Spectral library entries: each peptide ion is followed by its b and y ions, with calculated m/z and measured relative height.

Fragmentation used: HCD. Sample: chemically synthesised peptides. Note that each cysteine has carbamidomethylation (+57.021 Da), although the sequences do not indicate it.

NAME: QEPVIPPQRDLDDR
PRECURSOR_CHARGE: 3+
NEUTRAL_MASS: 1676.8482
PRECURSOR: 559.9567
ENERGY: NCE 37
mz  abundance  ion
175.119  65  y1
258.108  9  b2
290.146  100  y2
405.173  2  y3
507.752  9  y8^2
518.257  13  y4
556.278  85  y9^2
612.820  27  y10^2
633.284  4  y5
662.354  14  y11^2
710.881  70  y12^2
917.444  8  y7
1111.549  4  y9

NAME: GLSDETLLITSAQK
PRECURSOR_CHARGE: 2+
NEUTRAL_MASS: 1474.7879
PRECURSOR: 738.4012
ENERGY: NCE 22
mz  abundance  ion
147.113  14  y1
171.113  19  b2
258.145  17  b3
275.171  10  y2
346.208  15  y3
373.172  10  b4
433.241  54  y4
502.214  19  b5
534.288  99  y5
552.319  1  y10^2
603.262  20  b6
609.832  1  y11^2
647.372  91  y6
653.348  16  y12^2
709.891  2  y13^2
716.346  35  b7
760.456  100  y7
829.430  40  b8
873.540  47  y8
942.514  33  b9
974.588  51  y9
1043.562  17  b10
1103.631  16  y10
1201.631  2  b12
1218.658  20  y11
1305.690  30  y12
1329.690  5  b13

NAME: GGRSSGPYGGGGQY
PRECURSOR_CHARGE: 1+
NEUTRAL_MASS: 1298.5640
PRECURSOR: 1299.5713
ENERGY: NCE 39
mz  abundance  ion
115.050  18  b2
182.081  2  y1
271.151  100  b3
310.140  13  y2
358.183  30  b4
424.183  3  y4
445.215  25  b5
481.204  6  y5
502.237  25  b6
538.226  21  y6
701.289  7  y7
762.353  8  b8
798.342  32  y8
819.374  7  b9
855.363  13  y9
876.396  6  b10
933.417  4  b11
942.395  2  y10
990.439  11  b12
1118.497  16  b13
1185.528  2  y12
1242.550  2  y13

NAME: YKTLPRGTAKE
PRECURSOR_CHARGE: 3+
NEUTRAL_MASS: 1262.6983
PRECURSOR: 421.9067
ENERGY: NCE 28
mz  abundance  ion
148.060  19  y1
276.155  4  y2
292.166  15  b2
331.185  1  y6^2
347.193  1  y3
379.711  19  y7^2
393.213  3  b3
436.253  10  y8^2
459.264  1  b8^2
486.777  100  y9^2
494.782  4  b9^2
505.262  1  y5
506.297  1  b4
550.825  33  y10^2
558.830  4  b10^2
661.363  1  y6
758.416  18  y7
871.500  2  y8
972.547  2  y9
988.557  1  b9

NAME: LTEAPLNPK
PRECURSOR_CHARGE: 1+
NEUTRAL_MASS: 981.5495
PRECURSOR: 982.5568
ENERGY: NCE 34
mz  abundance  ion
147.113  13  y1
215.139  13  b2
244.166  37  y2
344.182  14  b3
358.208  48  y3
415.219  23  b4
471.293  5  y4
512.271  14  b5
568.345  100  y5
625.356  11  b6
639.382  28  y6
739.398  18  b7
768.425  6  y7
836.451  2  b8
869.473  4  y8

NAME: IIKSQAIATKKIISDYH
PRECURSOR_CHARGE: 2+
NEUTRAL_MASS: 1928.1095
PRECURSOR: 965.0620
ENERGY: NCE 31
mz  abundance  ion
156.077  100  y1
319.140  49  y2
442.302  16  b4
521.199  32  y4
634.283  24  y5
641.398  15  b6
747.367  25  y6
754.482  17  b7
787.930  17  y14^2
851.978  22  y15^2
875.462  22  y7
887.527  42  b16^2
1104.605  17  y9
1175.642  40  y10
1288.726  23  y11
1359.763  18  y12

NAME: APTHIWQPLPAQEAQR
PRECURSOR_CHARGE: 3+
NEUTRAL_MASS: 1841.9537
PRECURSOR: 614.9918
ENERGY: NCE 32
mz  abundance  ion
169.097  3  b2
175.119  2  y1
353.687  1  b6^2
374.215  3  y3
400.206  11  y7^2
407.204  2  b4
417.716  15  b7^2
466.243  11  b8^2
503.257  2  y4
520.288  5  b5
522.785  1  b9^2
631.316  6  y5
702.353  7  y6
706.367  5  b6
799.406  100  y7
834.426  29  b7
912.490  1  y8
1009.543  4  y9
1044.562  3  b9

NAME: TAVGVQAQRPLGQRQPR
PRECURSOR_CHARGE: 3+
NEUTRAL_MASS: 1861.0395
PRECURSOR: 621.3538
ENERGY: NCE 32
mz  abundance  ion
173.092  82  b2
175.119  14  y1
272.160  12  b3
278.669  1  y4^2
329.182  18  b4
371.209  2  y6^2
428.250  5  b5
476.278  13  y8^2
554.328  4  y9^2
618.358  8  y10^2
653.865  17  b13^2
653.876  17  y11^2
717.905  50  y12^2
731.916  4  b14^2
741.411  2  y6
767.440  22  y13^2
795.945  100  b15^2
795.950  100  y14^2
845.485  55  y15^2
881.003  8  y16^2
911.506  3  b9

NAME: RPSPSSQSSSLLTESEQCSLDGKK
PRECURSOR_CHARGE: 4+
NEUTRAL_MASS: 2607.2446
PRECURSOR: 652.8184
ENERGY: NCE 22
mz  abundance  ion
147.113  2  y1
254.161  18  b2
263.143  4  b5^2
306.659  3  b6^2
332.229  3  y3
341.193  6  b3
370.688  25  b7^2
414.204  41  b8^2
457.720  7  b9^2
468.234  3  y8^2
498.908  2  y13^3
501.236  11  b10^2
525.278  27  b5
536.603  3  y14^3
557.778  11  b11^2
565.614  3  y15^3
576.272  6  y10^2
594.624  3  y16^3
612.310  26  b6
614.320  16  b12^2
623.635  7  y17^3
640.793  18  y11^2
664.844  4  b13^2
666.321  9  y18^3
691.317  69  y12^2
695.332  4  y19^3
740.369  22  b7
747.859  100  y13^2
756.694  9  y21^3
804.401  34  y14^2
807.403  3  y7
827.401  8  b8
847.917  65  y15^2
891.433  55  y16^2
914.433  5  b9
934.949  83  y17^2
935.461  90  y8
998.978  5  y18^2
1001.465  6  b10
1114.549  4  b11

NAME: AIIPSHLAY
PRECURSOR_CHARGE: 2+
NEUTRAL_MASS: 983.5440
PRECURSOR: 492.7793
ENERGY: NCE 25
mz  abundance  ion
182.081  6  y1
185.128  52  b2
253.118  1  y2
298.213  14  b3
310.182  1  b6^2
344.177  10  y6^2
366.724  1  b7^2
395.265  1  b4
400.719  27  y7^2
402.242  1  b8^2
503.261  4  y4
590.293  3  y5
619.356  6  b6
687.346  100  y6
732.440  1  b7
800.430  37  y7
803.477  4  b8
913.514  1  y8

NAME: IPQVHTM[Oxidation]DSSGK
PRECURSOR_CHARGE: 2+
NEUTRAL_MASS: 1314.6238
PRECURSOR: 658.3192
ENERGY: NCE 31
mz  abundance  ion
147.113  3  y1
204.134  6  y2
211.144  5  b2
291.166  4  y3
339.203  7  b3
378.198  13  y4
438.271  5  b4
439.687  2  y8^2
489.221  2  y9^2
493.225  2  y5
513.240  1  b9^2
553.251  5  y10^2
575.330  3  b5
585.266  1  b11^2
601.777  100  y11^2
640.261  3  y6
676.378  1  b6
741.308  9  y7
878.367  20  y8
938.440  4  b8
977.436  12  y9
1025.472  1  b9
1105.494  8  y10
1112.504  1  b10
1169.526  1  b11
1202.547  3  y11

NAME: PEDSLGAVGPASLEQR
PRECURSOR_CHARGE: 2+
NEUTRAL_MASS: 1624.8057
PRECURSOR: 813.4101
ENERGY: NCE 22
mz  abundance  ion
175.119  8  y1
227.103  12  b2
303.178  8  y2
342.130  20  b3
429.162  12  b4
432.220  5  y3
542.246  17  b5
599.267  9  b6
632.336  4  y5
670.304  25  b7
764.884  5  y15^2
769.373  56  b8
800.426  30  y7
826.394  13  b9
857.448  100  y8
956.516  38  y9
1027.553  11  y10
1084.575  41  y11
1284.691  5  y13

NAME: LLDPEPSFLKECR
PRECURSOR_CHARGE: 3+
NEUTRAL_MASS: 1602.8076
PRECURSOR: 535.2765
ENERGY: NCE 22
mz  abundance  ion
175.119  1  y1
227.175  22  b2
296.647  1  y4^2
335.150  1  y2
342.202  16  b3
353.189  1  y5^2
439.255  1  b4
464.192  1  y3
470.239  1  y7^2
518.766  9  y8^2
568.298  1  b5
583.287  2  y9^2
592.287  1  y4
631.814  77  y10^2
635.340  1  b11^2
689.327  100  y11^2
705.371  1  y5
745.869  11  y12^2
852.440  1  y6
939.472  1  y7
1036.524  2  y8
1165.567  1  y9